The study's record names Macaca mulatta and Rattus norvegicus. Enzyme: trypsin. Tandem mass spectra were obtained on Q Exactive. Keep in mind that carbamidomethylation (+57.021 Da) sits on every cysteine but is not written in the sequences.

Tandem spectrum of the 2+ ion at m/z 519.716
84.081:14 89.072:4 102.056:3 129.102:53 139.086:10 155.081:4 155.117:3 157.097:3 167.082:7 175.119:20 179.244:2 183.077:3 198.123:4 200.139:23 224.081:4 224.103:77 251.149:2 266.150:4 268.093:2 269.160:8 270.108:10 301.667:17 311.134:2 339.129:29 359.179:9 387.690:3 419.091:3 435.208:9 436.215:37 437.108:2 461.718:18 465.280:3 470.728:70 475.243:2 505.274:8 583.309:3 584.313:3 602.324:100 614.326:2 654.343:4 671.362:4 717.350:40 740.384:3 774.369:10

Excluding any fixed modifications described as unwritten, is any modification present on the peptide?
Yes, this peptide carries phosphorylation on S1.

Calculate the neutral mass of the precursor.
1037.417 Da, obtained as 2 × (m/z − 1.00728).

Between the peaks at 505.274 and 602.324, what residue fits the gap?
The gap comes to 97.050. The residue that fits is proline (P), residue mass 97.053.

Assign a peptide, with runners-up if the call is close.
  S(ph)PGDPSKDR 0.99

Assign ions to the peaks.
84.081 -> immonium K-NH3; 155.081 -> int PG; 167.082 -> b(2)-H3PO4; 175.119 -> y(1); 224.103 -> b(3)-H3PO4; 270.108 -> int PGD; 301.667 -> y(5)^2+; 339.129 -> b(4)-H3PO4; 359.179 -> y(6)^2+; 387.690 -> y(7)^2+; 419.091 -> b(4)-H2O; 436.215 -> y(8)^2+; 437.108 -> b(4); 470.728 -> parent-H3PO4^2+; 505.274 -> y(4); 584.313 -> y(5)-H2O; 602.324 -> y(5); 717.350 -> y(6); 774.369 -> y(7)

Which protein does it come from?
Tubulin polymerization-promoting protein (TPPP, F6YD17, Macaca mulatta), residues 18 to 26.

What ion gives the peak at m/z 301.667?
Assignment for m/z 301.667: y(5)^2+, i.e. the last 5 residues (PSKDR), charge 2+.